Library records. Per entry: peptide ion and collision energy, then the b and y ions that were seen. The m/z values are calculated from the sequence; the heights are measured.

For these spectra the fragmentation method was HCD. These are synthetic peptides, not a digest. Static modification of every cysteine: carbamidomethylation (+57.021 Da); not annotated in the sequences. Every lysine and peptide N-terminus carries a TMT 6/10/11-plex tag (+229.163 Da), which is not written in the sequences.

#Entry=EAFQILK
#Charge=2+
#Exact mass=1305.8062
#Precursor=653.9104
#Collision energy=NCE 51
359.2128: 100 b1 | 376.2757: 27 y1 |
430.2499: 77 b2 | 489.3598: 16 y2 |
577.3184: 47 b3 | 602.4438: 4 y3 |
705.3769: 30 b4 | 818.4610: 2 b5

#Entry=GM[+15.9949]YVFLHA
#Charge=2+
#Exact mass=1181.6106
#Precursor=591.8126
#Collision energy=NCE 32
227.1139: 100 y2 | 287.1917: 1 b1 |
340.1979: 13 y3 | 434.2271: 4 b2 |
487.2664: 4 y4 | 547.2888: 11 b7^2+ |
586.3348: 1 y5 | 597.2904: 13 b3 |
696.3588: 31 b4 | 843.4272: 61 b5 |
956.5113: 53 b6

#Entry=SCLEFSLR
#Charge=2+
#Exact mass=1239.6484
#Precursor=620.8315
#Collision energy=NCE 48
175.1190: 100 y1 | 288.2030: 12 y2 |
317.2022: 23 b1 | 375.2350: 6 y3 |
477.2329: 53 b2 | 522.3035: 14 y4 |
590.3170: 23 b3 | 651.3461: 2 y5 |
719.3596: 37 b4 | 764.4301: 2 y6 |
866.4280: 5 b5 | 924.4608: 2 y7 |
953.4600: 1 b6

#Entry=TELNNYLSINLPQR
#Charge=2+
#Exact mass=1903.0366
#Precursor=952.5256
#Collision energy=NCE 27
175.1190: 42 y1 | 331.2179: 54 b1 |
400.2303: 100 y3 | 460.2605: 92 b2 |
513.3143: 28 y4 | 573.3445: 49 b3 |
627.3573: 35 y5 | 687.3875: 29 b4 |
740.4413: 15 y6 | 801.4304: 30 b5 |
827.4734: 39 y7 | 940.5574: 27 y8 |
964.4937: 34 b6 | 1077.5778: 28 b7 |
1103.6207: 14 y9 | 1217.6637: 13 y10 |
1277.6938: 9 b9 | 1331.7067: 16 y11 |
1391.7368: 10 b10 | 1504.8209: 13 b11 |
1573.8333: 4 y13

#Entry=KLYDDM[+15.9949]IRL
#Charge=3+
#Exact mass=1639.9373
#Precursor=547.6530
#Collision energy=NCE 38
132.1019: 4 y1 | 288.2030: 4 y2 |
294.2177: 16 b1^2+ | 350.7597: 15 b2^2+ |
401.2871: 7 y3 | 432.2914: 9 b3^2+ |
489.8049: 36 b4^2+ | 547.3184: 93 b5^2+ |
548.3225: 100 y4 | 587.4281: 2 b1 |
620.8361: 10 b6^2+ | 663.3494: 4 y5 |
677.3781: 3 b7^2+